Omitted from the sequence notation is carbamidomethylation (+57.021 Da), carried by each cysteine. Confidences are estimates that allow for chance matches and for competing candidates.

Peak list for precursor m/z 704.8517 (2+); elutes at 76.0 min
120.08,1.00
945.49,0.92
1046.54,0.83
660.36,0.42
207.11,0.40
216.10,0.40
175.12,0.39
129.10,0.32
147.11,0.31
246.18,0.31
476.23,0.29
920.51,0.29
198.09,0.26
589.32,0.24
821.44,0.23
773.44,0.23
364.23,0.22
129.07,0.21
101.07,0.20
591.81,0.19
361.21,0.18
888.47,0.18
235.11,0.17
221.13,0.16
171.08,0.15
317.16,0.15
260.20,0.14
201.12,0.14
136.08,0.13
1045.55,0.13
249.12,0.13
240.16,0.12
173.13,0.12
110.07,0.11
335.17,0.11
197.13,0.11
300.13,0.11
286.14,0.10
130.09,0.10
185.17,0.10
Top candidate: GASFTGDIAIDDVK
Confidence: confident
Competing matches: none
Modifications: none
Chemical formula: C61H97N15O23
Monoisotopic mass: 1407.6882 Da
Mass error: +0.5 ppm
Matched intensity: 72%
Backbone bonds with an ion: 12 of 13
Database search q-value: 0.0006
Observed mass: 1407.689 Da
Residues the ladder does not order: G1-A2
Interpreted peaks:
101.07 → a2
120.08 → immonium F
129.07 → b2
129.10 → y1-H2O
130.09 → y1-NH3
147.11 → y1
198.09 → b3-H2O
207.11 → int SF-CO
216.10 → b3
221.13 → int FT-CO
235.11 → int SF
246.18 → y2
249.12 → int FT
286.14 → int GDI
361.21 → y3
476.23 → y4
589.32 → y5
660.36 → y6
773.44 → y7
888.47 → y8
945.49 → y9
1046.54 → y10

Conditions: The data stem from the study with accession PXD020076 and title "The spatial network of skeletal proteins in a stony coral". This sample is of Stylophora pistillata origin. The sample: material: skeleton (cleaned skeletal powder); treatment: BS3 cross-linking; extract: EDTA-insoluble skeletal organic matrix. Proteolytic enzyme: trypsin. The data come from Q Exactive HF.